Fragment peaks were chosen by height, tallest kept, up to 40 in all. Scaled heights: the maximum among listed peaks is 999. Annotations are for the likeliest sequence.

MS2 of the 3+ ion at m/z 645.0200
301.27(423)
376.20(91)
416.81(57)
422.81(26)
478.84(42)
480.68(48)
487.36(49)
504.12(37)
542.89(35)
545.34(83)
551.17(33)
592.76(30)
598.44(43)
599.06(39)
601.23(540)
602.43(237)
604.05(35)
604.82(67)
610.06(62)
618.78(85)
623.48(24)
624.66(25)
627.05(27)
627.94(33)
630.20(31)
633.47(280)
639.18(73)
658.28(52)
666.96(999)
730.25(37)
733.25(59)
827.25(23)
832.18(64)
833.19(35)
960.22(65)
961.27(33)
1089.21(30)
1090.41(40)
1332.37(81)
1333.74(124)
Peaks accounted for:
666.96,b(9)(2+)
601.23,y(3)
301.27,y(3)(2+)
376.20,y(1)
545.34,b(7)(2+)
1332.37,b(9)
960.22,b(6)
832.18,b(5)
733.25,b(4)
487.36,y(6)(2+)
480.68,b(6)(2+)
730.25,y(4)
504.12,y(2)
604.05,b(3)
833.19,b(5) isotope
961.27,b(6) isotope
551.17,y(7)(2+)
422.81,y(5)(2+)
827.25,y(5)-NH3
Peptide: (tmt)-NLFEVQENEPQK(tmt)
Est. probability: 99%
Molecular formula: C80[13C]8H139N19[15N]2O27 | Share of listed intensity explained: 66% | Bond coverage: 9 of 11 | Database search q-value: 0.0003 | Protein: Voltage-dependent calcium channel subunit alpha-2/delta-2 (Cacna2d2, Q6PHS9) | Taxon: Mus musculus | Neutral mass: 1932.038 Da

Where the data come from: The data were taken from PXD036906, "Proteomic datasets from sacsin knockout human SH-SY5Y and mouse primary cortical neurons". Taxon: Mus musculus. The peptides result from digestion with trypsin. Spectra were acquired by CID fragmentation. Fragments were measured at unit resolution, so match them within 0.5 m/z.